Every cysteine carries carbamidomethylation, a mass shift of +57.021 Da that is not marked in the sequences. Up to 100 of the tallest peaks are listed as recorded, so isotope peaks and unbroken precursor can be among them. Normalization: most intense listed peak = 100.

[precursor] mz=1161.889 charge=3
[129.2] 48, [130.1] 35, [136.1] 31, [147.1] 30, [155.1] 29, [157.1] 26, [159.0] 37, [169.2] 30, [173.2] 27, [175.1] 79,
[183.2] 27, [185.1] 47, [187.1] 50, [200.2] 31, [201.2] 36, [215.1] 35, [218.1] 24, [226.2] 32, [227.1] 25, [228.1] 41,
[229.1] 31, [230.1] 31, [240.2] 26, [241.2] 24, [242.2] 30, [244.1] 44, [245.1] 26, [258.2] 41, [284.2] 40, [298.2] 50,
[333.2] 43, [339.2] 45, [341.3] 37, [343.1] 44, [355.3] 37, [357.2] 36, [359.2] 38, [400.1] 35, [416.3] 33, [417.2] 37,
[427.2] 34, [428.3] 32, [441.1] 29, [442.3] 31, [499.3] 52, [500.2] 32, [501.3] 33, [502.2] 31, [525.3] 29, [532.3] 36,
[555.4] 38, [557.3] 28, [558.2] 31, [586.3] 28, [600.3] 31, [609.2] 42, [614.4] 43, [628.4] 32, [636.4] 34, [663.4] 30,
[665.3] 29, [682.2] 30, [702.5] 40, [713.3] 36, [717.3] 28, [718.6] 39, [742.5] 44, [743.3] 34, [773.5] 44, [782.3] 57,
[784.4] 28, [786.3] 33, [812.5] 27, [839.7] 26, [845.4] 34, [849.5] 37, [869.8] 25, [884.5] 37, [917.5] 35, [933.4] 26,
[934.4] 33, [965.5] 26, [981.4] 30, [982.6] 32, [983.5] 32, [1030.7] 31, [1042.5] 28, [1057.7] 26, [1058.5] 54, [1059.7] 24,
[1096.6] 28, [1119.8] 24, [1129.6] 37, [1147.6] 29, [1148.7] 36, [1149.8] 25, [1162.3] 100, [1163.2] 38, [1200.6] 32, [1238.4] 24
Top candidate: GADATFDVHDPATGEVIAAVSDGSAADAVAAVDAAQK (prob. 90%)
Modifications: none | Formula: C147H231N41O57 | Theoretical neutral mass: 3482.6437 Da | Bonds covered: 11 of 36 | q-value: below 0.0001 | Source protein: Succinic semialdehyde dehydrogenase (MSMEG_0582, A0QQ05) | Protein positions: 24-60 | Taxon: Mycolicibacterium smegmatis | Precursor neutral mass: 3482.645 Da | Order not shown by the fragments: G1-D3, A4-T5, F6-A18, A19-S24, D27-V29, A31-V32, A34-Q36
Marked peaks: 147.1 y1, 417.2 y4, 532.3 y5, 702.5 y7, 773.5 y8, 1058.5 y11, 1129.6 y12, 1200.6 y13, 244.1 b3, 416.3 b5, 884.5 b18²⁺, 129.2 b2 or y1-H2O, 1059.7 y11+i

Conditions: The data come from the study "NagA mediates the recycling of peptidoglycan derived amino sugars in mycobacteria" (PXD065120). Sample source (organism): Mycolicibacterium smegmatis. Recorded for this sample: material: whole cells; medium: Middlebrook 7H9; time: mid-exponential phase (OD600 0.8); genotype: wild type. The protease used was trypsin. Which instrument? Orbitrap Fusion. MS2 resolution: low (0.5 m/z tolerance).